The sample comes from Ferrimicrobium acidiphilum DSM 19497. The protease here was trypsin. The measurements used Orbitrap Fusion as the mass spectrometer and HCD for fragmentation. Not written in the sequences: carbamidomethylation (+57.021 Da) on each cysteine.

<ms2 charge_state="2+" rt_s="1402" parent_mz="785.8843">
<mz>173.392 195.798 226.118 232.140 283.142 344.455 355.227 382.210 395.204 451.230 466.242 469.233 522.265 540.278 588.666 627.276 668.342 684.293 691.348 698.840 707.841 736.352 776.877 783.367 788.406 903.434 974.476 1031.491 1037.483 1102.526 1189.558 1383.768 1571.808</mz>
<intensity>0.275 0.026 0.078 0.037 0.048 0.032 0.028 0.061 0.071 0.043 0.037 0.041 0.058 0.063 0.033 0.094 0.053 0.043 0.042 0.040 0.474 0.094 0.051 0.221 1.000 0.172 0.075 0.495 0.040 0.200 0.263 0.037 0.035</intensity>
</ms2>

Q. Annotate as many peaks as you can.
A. 788.406 y_8, 1031.491 y_11, 707.841 y_15²⁺, 1189.558 y_13, 783.367 b_9, 1102.526 y_12, 903.434 y_9, 736.352 y_16²⁺, 226.118 internal PQ, 974.476 y_10, 395.204 y_3, 540.278 b_6, 382.210 b_4, 522.265 b_6-H2O, 668.342 b_8, 776.877 precursor-H2O²⁺, 283.142 internal GPQ, 451.230 b_5-H2O, 691.348 y_7, 698.840 y_15-H2O²⁺, 466.242 y_4, 232.140 y_2

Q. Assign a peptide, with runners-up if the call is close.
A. VGPQSAGADPGPAAYGR
Assignment confidence: 99%

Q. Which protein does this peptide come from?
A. Acetophenone carboxylase gamma subunit (apc3, A0A0D8FV97), residues 347 to 363.

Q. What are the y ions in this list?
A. y2, y3, y4, y7, y8, y9, y10, y11, y12, y13, y15 and y16.

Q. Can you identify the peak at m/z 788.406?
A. m/z 788.406 is due to y_8, that is, the last 8 residues (PGPAAYGR), charge 1+.

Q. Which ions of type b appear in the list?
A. b4, b6, b8 and b9.